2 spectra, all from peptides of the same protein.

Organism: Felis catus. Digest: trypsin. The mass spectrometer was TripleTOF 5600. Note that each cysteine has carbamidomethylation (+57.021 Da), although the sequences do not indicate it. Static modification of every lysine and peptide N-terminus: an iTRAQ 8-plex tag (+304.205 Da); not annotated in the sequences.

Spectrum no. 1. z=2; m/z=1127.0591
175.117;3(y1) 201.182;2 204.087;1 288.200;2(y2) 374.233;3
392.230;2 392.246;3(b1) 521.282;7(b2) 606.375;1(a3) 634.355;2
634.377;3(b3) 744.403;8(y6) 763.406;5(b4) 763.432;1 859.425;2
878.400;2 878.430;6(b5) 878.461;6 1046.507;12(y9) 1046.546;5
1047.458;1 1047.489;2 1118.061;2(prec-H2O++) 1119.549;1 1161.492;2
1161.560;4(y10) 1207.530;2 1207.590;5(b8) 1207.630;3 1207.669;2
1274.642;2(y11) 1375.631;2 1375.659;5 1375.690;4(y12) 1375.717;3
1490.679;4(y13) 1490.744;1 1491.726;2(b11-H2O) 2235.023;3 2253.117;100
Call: SELEDTLDSTNAQQELR
Chance of being right: 0.99

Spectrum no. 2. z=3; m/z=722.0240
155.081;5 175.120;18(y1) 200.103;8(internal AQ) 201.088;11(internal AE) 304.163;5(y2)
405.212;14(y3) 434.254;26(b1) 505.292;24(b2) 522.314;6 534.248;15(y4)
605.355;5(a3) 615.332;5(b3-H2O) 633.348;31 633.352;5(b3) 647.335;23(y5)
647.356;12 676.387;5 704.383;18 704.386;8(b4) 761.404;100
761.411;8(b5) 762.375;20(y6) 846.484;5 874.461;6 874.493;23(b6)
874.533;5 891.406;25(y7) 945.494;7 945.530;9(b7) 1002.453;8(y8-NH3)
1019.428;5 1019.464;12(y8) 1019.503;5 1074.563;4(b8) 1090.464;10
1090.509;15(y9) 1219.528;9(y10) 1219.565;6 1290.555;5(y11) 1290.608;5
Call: EAQAGLAEAQEDLETER
Chance of being right: 0.99

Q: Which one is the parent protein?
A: Myosin heavy chain 14 (MYH14, A0ABI8A7B1).